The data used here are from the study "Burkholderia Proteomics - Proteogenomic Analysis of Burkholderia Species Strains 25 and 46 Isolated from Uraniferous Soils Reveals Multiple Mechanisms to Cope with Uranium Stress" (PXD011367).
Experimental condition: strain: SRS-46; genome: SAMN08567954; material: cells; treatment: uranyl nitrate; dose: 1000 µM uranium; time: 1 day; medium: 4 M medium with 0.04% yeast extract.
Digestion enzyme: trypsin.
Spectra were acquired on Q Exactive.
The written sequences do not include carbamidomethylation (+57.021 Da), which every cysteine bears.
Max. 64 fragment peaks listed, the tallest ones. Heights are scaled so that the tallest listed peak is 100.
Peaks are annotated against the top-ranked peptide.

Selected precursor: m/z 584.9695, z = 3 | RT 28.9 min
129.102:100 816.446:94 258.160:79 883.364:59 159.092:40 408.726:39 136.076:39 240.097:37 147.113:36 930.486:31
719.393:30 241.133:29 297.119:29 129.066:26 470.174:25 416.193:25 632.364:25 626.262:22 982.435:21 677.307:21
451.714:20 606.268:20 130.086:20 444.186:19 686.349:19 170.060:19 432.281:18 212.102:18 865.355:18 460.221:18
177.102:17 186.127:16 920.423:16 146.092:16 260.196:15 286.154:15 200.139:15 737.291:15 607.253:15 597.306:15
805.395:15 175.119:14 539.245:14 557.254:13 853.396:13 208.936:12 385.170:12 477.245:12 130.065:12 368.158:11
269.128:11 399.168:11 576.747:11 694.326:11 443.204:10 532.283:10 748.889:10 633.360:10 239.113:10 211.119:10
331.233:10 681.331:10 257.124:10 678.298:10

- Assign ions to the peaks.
  y1-18 = 129.10 | y1-17 = 130.09 | immonium Y = 136.08 | y1 = 147.11 | int(AK) = 200.14 | int(NP) = 212.10 | b2-18 = 239.11 | b2-17 = 240.10 | b2 = 257.12 | y2 = 260.20 | a3 = 286.15 | b3-17 = 297.12 | y3 = 331.23 | int(GFY) = 368.16 | int(PSAE) = 385.17 | y8^2 = 408.73 | y4 = 432.28 | b4-18 = 443.20 | b4-17 = 444.19 | b8-18^2 = 460.22 | int(YAKN) = 477.25 | int(PSAETA) = 557.25 | b5-18 = 606.27 | b5-17 = 607.25 | y6 = 632.36 | b6-18 = 677.31 | y7 = 719.39 | y14^2 = 748.89 | b7-18 = 805.40 | y8 = 816.45 | b8-17 = 920.42 | y9 = 930.49

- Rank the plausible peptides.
  QQGFYAKNPSAETAIK
Match probability: 99%

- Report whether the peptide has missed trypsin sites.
  The count is 1, after K7.

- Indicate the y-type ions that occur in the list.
  y1, y2, y3, y4, y6, y7, y8, y9 and y14.

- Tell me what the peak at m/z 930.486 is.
  m/z 930.486 is labelled y9, which refers to the last 9 residues (NPSAETAIK), charge 1+.